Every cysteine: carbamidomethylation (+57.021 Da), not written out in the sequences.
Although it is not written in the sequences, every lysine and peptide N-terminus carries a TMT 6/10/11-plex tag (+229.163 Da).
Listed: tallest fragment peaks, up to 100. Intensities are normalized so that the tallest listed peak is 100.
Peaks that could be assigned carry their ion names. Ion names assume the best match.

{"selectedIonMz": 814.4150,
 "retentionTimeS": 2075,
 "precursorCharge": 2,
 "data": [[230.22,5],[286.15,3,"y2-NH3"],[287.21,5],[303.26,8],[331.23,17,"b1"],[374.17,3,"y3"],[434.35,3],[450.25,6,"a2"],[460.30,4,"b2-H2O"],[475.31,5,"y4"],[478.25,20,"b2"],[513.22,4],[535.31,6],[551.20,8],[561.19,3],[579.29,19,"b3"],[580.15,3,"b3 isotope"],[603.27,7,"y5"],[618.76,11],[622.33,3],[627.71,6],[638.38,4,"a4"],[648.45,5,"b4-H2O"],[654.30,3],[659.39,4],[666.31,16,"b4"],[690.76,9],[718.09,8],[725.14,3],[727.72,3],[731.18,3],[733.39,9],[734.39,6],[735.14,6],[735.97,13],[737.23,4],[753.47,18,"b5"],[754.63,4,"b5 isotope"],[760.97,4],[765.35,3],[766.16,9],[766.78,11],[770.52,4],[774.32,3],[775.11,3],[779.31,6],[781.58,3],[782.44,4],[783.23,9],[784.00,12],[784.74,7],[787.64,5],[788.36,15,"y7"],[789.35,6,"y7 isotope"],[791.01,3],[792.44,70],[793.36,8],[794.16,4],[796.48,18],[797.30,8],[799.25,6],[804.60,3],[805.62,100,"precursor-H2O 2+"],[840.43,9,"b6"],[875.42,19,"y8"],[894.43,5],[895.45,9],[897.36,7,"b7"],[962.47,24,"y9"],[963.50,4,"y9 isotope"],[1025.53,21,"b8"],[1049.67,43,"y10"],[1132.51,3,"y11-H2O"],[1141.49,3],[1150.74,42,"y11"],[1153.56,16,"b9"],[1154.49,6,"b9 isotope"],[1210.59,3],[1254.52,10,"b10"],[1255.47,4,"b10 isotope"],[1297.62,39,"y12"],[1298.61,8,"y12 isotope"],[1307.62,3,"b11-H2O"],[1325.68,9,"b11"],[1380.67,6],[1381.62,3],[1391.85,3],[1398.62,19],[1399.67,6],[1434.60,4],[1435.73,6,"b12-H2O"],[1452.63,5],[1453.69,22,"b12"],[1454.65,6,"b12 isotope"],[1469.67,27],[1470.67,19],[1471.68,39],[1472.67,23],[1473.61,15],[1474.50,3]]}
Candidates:
  TFTSSSGQQTAQR (0.99)
Modified residues: only the fixed ones
Calculated mass: 1626.8165 Da
Mass error: -0.6 ppm
Matched intensity: 51%
Protein: Complement C3 (C3, P01024)
Organism: Homo sapiens
Cleavage: one end was not made by the enzyme
Residues the ladder does not order: none

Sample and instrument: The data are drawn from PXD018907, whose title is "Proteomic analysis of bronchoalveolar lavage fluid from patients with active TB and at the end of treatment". Species of origin: Homo sapiens. Experimental condition: material: bronchoalveolar lavage fluid supernatant; mixed groups: active TB pretreatment and end of treatment in one TMT set; extract: albumin and IgG depleted, C18 StageTip fractionated peptides; fraction: fraction 3. Proteolysis: trypsin. Mass spectrometer Orbitrap Fusion Lumos, fragmentation CID. Low-resolution MS/MS; allow 0.5 m/z on fragment masses.